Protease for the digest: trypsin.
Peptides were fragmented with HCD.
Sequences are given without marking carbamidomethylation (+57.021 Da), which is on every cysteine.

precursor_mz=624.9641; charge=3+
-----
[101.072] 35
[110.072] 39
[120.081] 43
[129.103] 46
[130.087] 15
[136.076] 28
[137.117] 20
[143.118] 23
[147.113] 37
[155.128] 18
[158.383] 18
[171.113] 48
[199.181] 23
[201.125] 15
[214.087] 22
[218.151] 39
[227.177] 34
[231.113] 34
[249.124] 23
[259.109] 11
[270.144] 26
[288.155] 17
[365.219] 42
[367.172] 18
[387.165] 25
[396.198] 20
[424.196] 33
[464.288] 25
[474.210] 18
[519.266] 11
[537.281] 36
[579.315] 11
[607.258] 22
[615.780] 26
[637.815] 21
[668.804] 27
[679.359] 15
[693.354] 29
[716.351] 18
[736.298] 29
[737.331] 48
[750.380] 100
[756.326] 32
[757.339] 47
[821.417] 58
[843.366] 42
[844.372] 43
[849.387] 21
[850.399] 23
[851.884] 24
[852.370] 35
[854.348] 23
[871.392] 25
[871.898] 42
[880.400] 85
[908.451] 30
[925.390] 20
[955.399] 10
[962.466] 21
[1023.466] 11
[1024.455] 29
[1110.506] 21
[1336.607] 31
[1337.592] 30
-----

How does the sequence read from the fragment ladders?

Since the precursor at m/z 624.9641 has charge 3+, its neutral mass is 1871.870 Da.

Reading the y ions from the C-terminus, with water plus a proton (19.018) as the start:
y1 147.113: +128.095 = K
y2 218.151: +71.038 = A
y3 365.219: +147.068 = F
y4 464.288: +99.069 = V
y5 579.315: +115.027 = D
y6 693.354: +114.039 = N
y7 750.380: +57.026 = G
y8 821.417: +71.037 = A
y9 908.451: +87.034 = S
y10 1023.466: +115.015 = perhaps D
y11 1110.506: +87.040 = S
y13 1336.607: +226.101 = a gap (could be E + P, in either order)
Last y ion to MH+: 536.27 = an open gap

Start at 1.007 (a proton) and follow the b series from the N-terminus:
b2 171.113: +170.106 = a gap (could be A + V, or G + L/I, in either order)
b? 537.281: +366.168 = an open gap
b? 850.399: +313.118 = an open gap

Partial sequence: <170.106><366.168><226.101>S<115.015>SAGNDVFAK.

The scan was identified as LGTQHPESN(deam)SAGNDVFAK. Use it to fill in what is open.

170.106: LG, 170.106 by calculation
366.168: TQH, 366.165 by calculation
226.101: PE, 226.095 by calculation
115.015: N(deam), 115.027 by calculation
The whole peptide comes to 1871.865 Da, against 1871.870 measured.

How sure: 99%
Assignments: y7+ at 750.380; y17++ at 880.400; y8+ at 821.417; y14++ at 737.331; b2+ at 171.113; y1-H2O+ at 129.103; F immonium at 120.081; y17-NH3++ at 871.898; y3+ at 365.219; y16-NH3++ at 843.366; H immonium at 110.072; y2+ at 218.151; y1+ at 147.113; b5+ at 537.281; Q immonium at 101.072; internal-GTQH at 424.196; y13+ at 1336.607; y9+ at 908.451; y6+ at 693.354; y13++ at 668.804; y17-H2O++ at 871.392; y4+ at 464.288; y16++ at 851.884; a2+ at 143.118; b8+ at 850.399; y11+ at 1110.506; internal-TQH at 367.172; b9-H2O++ at 474.210; y1-NH3+ at 130.087; y2-NH3+ at 201.125; b5-H2O+ at 519.266; y5+ at 579.315; y10+ at 1023.466